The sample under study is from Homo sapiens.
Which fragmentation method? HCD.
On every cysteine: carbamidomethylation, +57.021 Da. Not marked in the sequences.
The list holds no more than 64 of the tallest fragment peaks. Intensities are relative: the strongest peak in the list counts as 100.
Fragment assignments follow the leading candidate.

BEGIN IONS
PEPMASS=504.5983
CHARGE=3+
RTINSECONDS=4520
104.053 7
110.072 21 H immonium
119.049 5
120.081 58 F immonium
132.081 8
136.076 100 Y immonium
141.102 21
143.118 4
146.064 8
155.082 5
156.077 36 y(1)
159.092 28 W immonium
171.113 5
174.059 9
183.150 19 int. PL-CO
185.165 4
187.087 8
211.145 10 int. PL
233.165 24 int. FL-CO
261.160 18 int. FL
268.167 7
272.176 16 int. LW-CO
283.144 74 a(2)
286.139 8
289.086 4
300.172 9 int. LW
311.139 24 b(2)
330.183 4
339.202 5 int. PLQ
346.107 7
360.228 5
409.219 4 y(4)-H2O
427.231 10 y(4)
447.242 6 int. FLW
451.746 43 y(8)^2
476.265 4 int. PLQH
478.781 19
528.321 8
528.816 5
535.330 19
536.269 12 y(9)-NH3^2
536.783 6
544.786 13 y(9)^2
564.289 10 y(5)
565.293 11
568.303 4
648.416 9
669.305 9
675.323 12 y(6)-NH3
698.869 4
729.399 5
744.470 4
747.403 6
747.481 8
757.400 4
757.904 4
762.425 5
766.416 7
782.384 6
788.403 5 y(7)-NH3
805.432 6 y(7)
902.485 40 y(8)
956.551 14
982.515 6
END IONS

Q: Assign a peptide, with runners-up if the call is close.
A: YFLWPLQHGTLH
Confidence: 99%

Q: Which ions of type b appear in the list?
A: b2.